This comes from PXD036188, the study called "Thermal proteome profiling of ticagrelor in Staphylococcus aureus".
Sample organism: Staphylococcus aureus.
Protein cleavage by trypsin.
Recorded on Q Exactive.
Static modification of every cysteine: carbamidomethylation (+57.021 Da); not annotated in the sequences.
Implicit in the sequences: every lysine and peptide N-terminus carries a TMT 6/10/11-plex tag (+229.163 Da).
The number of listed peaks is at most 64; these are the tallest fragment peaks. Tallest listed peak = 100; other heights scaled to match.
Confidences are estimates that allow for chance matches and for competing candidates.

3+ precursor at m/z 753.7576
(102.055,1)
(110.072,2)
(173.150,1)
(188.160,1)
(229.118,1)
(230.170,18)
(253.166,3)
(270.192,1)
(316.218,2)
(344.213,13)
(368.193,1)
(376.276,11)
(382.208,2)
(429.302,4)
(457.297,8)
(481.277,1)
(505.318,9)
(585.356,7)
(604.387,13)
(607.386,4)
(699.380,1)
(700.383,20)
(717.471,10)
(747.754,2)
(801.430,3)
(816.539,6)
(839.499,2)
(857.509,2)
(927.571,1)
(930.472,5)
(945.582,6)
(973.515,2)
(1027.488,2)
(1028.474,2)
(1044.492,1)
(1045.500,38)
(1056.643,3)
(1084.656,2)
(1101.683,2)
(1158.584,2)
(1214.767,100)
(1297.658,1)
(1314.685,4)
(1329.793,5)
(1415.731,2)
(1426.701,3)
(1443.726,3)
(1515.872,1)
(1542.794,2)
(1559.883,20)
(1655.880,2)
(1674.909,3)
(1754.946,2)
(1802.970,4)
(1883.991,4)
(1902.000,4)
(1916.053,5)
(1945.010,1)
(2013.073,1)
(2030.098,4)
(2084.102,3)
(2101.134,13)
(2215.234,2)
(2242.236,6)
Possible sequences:
* NIQDTEDLREVIVEK (confidence 0.99)
Modifications: only the fixed ones
Backbone bonds with an ion: 14 of 14
Observed mass: 2258.251 Da
Ions assigned:
(102.055,1) (immonium E)
(110.072,2) (?)
(173.150,1) (?)
(188.160,1) (?)
(229.118,1) (int. DL)
(230.170,18) (cleaved tag)
(253.166,3) (y2++)
(270.192,1) (int. LR)
(316.218,2) (a1+)
(344.213,13) (b1+)
(368.193,1) (?)
(376.276,11) (y1+)
(382.208,2) (?)
(429.302,4) (a2+)
(457.297,8) (b2+)
(481.277,1) (?)
(505.318,9) (y2+)
(585.356,7) (b3+)
(604.387,13) (y3+)
(607.386,4) (?)
(699.380,1) (?)
(700.383,20) (b4+)
(717.471,10) (y4+)
(747.754,2) (precursor-H2O+++)
(801.430,3) (b5+)
(816.539,6) (y5+)
(839.499,2) (?)
(857.509,2) (?)
(927.571,1) (y6-H2O+)
(930.472,5) (b6+)
(945.582,6) (y6+)
(973.515,2) (?)
(1027.488,2) (b7-H2O+)
(1028.474,2) (b7-NH3+)
(1044.492,1) (?)
(1045.500,38) (b7+)
(1056.643,3) (?)
(1084.656,2) (y7-NH3+)
(1101.683,2) (y7+)
(1158.584,2) (b8+)
(1214.767,100) (y8+)
(1297.658,1) (b9-NH3+)
(1314.685,4) (b9+)
(1329.793,5) (y9+)
(1415.731,2) (a10+)
(1426.701,3) (b10-NH3+)
(1443.726,3) (b10+)
(1515.872,1) (?)
(1542.794,2) (b11+)
(1559.883,20) (y11+)
(1655.880,2) (b12+)
(1674.909,3) (y12+)
(1754.946,2) (b13+)
(1802.970,4) (y13+)
(1883.991,4) (b14+)
(1902.000,4) (?)
(1916.053,5) (y14+)
(1945.010,1) (?)
(2013.073,1) (?)
(2030.098,4) (?)
(2084.102,3) (?)
(2101.134,13) (?)
(2215.234,2) (?)
(2242.236,6) (?)